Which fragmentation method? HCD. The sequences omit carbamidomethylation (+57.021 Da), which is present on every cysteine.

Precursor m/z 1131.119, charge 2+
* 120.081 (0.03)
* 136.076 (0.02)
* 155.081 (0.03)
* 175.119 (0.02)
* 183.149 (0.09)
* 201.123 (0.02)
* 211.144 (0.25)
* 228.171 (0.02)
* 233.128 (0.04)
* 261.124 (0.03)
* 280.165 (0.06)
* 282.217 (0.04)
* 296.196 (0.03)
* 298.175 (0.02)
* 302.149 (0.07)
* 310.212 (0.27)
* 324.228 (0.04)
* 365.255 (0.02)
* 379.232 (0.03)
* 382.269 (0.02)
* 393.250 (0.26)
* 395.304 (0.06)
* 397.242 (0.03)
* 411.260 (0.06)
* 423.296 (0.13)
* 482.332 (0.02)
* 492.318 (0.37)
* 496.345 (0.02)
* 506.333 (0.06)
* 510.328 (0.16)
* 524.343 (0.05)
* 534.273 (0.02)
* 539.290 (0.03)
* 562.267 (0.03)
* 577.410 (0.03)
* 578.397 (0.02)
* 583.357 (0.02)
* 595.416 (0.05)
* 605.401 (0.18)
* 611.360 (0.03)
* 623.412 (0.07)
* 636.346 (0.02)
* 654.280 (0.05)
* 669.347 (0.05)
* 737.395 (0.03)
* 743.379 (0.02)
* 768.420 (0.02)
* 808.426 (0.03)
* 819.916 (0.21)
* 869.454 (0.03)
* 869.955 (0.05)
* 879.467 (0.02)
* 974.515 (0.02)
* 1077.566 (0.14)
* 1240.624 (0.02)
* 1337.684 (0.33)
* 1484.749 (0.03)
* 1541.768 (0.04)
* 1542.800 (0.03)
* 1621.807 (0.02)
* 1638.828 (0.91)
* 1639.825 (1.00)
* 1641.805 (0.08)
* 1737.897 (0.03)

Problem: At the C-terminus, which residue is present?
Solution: Arginine [R].

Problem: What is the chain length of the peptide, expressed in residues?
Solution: It has 22 residues.

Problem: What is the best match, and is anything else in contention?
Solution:
#1 ISLPLVPGFPYPTAATTAAAFR | 99%

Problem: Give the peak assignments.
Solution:
Imm-F: 120.081
Imm-Y: 136.076
internal PG: 155.081
y1: 175.119
internal LP-CO: 183.149
b2: 201.123
internal LP: 211.144
internal PY-CO: 233.128
internal PY: 261.124
internal SLP-H2O: 280.165
b3-H2O: 296.196
internal SLP: 298.175
internal PGF: 302.149
internal PLV: 310.212
internal LPL: 324.228
b4-H2O: 393.250
b4: 411.260
internal LPLV: 423.296
a5: 496.345
b5-H2O: 506.333
b5: 524.343
y11^2+: 539.290
internal PGFPY: 562.267
a6: 595.416
b6-H2O: 605.401
b6: 623.412
y6: 636.346
y13^2+: 669.347
y7: 737.395
y8: 808.426
y16^2+: 819.916
y17^2+: 869.454
y17^2+ isotope: 869.955
y9: 879.467
y19^2+: 974.515
y11: 1077.566
y12: 1240.624
y13: 1337.684
y14: 1484.749
y15: 1541.768
y16-NH3: 1621.807
y16: 1638.828
y16 isotope: 1639.825
y17: 1737.897

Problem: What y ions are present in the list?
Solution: y1, y6, y7, y8, y9, y11, y12, y13, y14, y15, y16, y17 and y19.

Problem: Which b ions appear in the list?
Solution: b2, b4, b5 and b6.